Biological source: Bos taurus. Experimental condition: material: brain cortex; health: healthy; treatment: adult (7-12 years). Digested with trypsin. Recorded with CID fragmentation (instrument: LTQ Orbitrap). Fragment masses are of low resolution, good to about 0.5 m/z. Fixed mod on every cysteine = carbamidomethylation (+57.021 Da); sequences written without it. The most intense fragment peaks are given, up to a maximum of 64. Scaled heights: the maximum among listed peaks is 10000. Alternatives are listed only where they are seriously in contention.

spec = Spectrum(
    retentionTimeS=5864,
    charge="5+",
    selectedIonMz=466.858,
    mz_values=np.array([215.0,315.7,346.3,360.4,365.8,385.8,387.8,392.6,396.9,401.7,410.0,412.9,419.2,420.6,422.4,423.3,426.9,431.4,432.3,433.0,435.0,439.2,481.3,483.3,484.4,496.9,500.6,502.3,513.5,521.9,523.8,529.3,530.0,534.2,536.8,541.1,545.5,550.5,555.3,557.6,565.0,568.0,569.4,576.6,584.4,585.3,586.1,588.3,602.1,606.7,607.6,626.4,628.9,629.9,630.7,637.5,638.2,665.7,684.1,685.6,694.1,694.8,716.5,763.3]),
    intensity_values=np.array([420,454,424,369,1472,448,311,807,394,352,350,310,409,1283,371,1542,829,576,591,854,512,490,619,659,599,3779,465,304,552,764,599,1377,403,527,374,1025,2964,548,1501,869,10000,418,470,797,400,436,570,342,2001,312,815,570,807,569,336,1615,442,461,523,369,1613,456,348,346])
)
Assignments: 365.8 = y6²⁺, 423.3 = y7²⁺, 529.3 = y9²⁺, 565.0 = y10²⁺, 433.0 = b8²⁺, 496.9 = b9²⁺, 545.5 = b10²⁺, 602.1 = b11²⁺, 637.5 = b12²⁺, 694.1 = b13²⁺
Best hit: KLDAGHELQPLAIVDQRPSSR
Conf.: 0.99
Competing matches: none
Chemical formula: C100H168N32O32 | Calculated monoisotopic mass: 2329.2502 Da | Share of listed intensity explained: 48% | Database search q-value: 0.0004 | Species: Bos taurus | Order taken from the database: K1-L8, Q16-R21